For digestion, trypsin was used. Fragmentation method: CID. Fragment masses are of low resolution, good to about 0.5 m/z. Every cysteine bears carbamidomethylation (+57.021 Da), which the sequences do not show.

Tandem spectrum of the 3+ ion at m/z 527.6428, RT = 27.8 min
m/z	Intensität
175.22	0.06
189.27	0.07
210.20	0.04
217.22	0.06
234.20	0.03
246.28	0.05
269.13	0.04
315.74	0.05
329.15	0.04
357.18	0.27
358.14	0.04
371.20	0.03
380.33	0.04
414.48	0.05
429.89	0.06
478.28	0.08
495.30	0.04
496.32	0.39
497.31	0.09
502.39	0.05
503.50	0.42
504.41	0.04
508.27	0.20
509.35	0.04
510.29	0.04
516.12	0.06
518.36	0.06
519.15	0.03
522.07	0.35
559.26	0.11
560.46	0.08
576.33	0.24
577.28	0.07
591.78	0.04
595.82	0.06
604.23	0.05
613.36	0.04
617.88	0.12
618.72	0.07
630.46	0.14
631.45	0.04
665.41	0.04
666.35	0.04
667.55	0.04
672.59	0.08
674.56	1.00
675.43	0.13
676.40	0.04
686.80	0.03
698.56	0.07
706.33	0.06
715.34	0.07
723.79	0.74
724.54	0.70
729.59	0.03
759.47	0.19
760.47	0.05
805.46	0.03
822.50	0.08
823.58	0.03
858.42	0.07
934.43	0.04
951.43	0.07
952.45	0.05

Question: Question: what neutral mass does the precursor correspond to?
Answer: The expression (m/z − 1.00728) × 3 evaluates to 1579.907 Da.

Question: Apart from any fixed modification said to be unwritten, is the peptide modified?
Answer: Yes, the peptide has a heavy SILAC label on K1, a heavy SILAC label on K9 and a heavy SILAC label on K14.

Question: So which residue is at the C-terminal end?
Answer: That is lysine (K).

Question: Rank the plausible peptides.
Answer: K[+6.0201]VINDFVEK[+6.0201]GTQGK[+6.0201] - 99%

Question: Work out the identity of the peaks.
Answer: 674.56 y12++, 723.79 y13++, 503.50 y9++, 496.32 y5, 576.33 b5, 759.47 y7, 630.46 y6, 617.88 y11++, 559.26 b5-NH3, 497.31 y5 isotope, 822.50 b7, 478.28 y5-H2O, 577.28 b5 isotope, 429.89 y8++, 217.22 b2-NH3, 760.47 y7 isotope, 631.45 y6 isotope, 210.20 y2, 380.33 y7++, 234.20 b2, 823.58 b7 isotope